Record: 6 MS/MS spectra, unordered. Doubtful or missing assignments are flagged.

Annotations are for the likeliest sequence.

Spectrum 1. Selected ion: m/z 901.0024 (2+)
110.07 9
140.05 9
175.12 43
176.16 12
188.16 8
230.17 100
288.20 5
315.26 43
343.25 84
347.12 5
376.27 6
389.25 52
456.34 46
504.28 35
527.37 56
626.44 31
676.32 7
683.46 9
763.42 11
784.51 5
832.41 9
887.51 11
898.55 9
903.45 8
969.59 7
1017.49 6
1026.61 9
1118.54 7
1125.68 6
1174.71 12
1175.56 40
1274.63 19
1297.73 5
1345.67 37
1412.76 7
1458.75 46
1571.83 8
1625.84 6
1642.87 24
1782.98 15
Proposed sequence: no reliable match

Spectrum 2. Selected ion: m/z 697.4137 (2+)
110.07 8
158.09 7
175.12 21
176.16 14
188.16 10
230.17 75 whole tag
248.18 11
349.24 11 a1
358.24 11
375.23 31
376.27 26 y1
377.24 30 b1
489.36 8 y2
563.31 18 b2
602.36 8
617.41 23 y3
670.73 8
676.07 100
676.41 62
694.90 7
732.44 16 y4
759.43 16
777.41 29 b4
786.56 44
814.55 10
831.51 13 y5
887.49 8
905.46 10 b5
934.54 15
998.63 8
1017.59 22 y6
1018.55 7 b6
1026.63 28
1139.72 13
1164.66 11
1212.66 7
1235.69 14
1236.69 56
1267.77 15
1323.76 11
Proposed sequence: (+229.16)-FWVDQLK(+229.16) 95%
Calculated mass: 1392.8171 Da
Protein match: Ras-related protein Rab-24 (NEMVEDRAFT_v1g137684, A7SY85)

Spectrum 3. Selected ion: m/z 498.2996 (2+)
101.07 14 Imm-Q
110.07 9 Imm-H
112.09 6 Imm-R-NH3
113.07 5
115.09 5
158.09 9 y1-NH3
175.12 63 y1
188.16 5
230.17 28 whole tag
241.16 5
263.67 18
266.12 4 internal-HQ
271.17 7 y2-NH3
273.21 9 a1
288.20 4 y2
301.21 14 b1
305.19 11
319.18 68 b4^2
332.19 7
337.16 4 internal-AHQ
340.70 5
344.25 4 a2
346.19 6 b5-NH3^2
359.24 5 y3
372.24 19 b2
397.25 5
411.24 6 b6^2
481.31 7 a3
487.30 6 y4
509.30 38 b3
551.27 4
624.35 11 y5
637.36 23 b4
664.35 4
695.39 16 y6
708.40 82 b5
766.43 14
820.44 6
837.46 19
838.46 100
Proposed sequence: (+229.16)-AAHQAIR 95%
Calculated mass: 994.5875 Da
Protein match: Large ribosomal subunit protein uL18 (NEMVEDRAFT_v1g179973, A7RMX8)

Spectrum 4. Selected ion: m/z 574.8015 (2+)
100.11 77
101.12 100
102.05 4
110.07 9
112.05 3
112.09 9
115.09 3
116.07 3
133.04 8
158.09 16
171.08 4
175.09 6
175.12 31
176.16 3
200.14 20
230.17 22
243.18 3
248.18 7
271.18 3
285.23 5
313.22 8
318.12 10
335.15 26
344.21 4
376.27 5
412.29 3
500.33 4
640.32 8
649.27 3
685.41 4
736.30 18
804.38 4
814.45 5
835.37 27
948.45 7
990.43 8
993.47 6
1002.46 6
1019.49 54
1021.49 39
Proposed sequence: unassigned

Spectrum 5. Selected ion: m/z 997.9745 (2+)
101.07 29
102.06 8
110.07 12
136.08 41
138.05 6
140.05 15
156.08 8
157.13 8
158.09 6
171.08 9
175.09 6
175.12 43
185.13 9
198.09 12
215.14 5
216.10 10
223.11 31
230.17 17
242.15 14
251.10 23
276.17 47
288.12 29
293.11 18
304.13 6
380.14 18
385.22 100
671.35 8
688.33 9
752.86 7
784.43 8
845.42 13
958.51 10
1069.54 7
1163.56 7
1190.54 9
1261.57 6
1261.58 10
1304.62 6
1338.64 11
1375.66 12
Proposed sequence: not identified

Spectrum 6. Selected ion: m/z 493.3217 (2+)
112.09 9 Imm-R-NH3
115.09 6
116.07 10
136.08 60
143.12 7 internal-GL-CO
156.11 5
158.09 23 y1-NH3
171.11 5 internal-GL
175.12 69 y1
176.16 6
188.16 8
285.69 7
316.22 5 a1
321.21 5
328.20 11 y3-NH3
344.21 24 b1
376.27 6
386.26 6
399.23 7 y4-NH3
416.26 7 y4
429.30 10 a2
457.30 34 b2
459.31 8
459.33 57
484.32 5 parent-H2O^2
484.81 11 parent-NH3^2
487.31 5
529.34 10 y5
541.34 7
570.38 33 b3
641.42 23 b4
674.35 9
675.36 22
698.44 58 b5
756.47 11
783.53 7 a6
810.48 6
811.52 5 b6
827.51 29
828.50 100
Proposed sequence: (+229.16)-NLLAGLR 85%
Calculated mass: 984.6283 Da
Protein match: Glyoxylate reductase/hydroxypyruvate reductase (NEMVEDRAFT_v1g159915, A7RL06)

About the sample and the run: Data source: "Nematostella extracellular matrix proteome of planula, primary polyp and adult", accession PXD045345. The sample originates from Nematostella vectensis. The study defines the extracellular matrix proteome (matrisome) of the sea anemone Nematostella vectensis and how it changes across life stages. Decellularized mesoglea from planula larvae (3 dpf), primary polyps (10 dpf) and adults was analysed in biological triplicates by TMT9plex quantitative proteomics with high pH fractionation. Digestion was done with trypsin. The instrument used was Q Exactive.